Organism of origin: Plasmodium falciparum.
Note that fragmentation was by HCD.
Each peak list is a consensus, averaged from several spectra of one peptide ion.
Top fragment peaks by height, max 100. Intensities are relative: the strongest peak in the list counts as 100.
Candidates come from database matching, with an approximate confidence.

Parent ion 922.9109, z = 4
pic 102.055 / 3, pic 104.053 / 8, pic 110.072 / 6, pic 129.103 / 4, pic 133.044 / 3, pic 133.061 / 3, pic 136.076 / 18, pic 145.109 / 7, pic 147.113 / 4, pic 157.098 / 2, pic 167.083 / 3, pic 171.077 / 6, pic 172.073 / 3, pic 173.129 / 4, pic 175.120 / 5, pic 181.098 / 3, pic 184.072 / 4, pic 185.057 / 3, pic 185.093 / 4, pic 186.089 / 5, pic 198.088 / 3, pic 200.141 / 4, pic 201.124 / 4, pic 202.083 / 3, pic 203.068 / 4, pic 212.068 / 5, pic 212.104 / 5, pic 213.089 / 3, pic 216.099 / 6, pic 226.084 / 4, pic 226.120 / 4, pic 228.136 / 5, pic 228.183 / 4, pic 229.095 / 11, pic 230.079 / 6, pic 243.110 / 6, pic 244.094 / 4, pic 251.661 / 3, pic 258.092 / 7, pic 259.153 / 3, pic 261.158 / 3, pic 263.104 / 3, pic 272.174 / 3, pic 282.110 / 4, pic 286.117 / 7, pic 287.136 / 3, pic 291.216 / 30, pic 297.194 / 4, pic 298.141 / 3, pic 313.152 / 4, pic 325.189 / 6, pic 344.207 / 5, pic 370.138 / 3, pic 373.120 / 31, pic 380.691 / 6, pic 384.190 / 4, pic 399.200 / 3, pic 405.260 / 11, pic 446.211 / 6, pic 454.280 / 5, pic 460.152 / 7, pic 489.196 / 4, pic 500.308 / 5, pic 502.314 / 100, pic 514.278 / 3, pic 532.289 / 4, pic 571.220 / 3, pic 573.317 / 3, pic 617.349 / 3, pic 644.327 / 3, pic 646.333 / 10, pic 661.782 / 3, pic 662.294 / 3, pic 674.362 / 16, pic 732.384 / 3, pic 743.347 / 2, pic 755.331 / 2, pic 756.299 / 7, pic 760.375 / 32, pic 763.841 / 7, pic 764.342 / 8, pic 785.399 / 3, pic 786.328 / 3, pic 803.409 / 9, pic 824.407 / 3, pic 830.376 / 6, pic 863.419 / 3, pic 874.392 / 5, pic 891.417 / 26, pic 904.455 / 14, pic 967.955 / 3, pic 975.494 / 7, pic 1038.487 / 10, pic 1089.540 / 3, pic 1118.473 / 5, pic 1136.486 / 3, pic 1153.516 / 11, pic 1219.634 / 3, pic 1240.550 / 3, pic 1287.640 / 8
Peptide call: [iTRAQ4plex]-AQSTNNMFDSTNADSITSPC[Carbamidomethyl]DPTNATEGDPNK[iTRAQ4plex]
Conf.: 0.99
Close rivals: none in contention
PTMs: an iTRAQ 4-plex tag on the N-terminus, carbamidomethylation on C20 and an iTRAQ 4-plex tag on K32
Intensity explained: 68%
Order not fixed by the main ion series: A1-Q2, S3-T4, T11-S18, P19-D21, P22-T23, G28-D29
Fragment matches:
y1+ 291.22
y2+ 405.26
y3+ 502.31
y3++ 251.66
y5+ 674.36
y6+ 803.41
y7+ 904.46
y8+ 975.49
y9+ 1089.54
y11+ 1287.64
y11++ 644.33
y14++ 830.38
b2+ 344.21
b4+ 532.29
b5+ 646.33
b6+ 760.38
b7+ 891.42
b8+ 1038.49
b9+ 1153.52
b10+ 1240.55
y6-H2O+ 785.40
b4-H2O+ 514.28
b6-NH3+ 743.35
b7-NH3+ 874.39
b9-NH3+ 1136.49
a6+ 732.38
a7+ 863.42
SP-CO internal 157.10
SP-H2O internal 167.08
SI-CO internal 173.13
DS-H2O internal 185.06
SP internal 185.09
NA internal 186.09
QS-H2O internal 198.09
SI internal 201.12
DS internal 203.07
PN internal 212.10
DP internal 213.09
QS internal 216.10
NN internal 229.10
PC[Carbamidomethyl] internal 258.09
FD internal 263.10
TNA internal 287.14
PTN internal 313.15
PC[Carbamidomethyl]D internal 373.12
PTNA internal 384.19
SPC[Carbamidomethyl]D internal 460.15
PC[Carbamidomethyl]DPT internal 571.22
imm. E 102.06
imm. M 104.05
imm. C(cam) 133.04
intact tag 145.11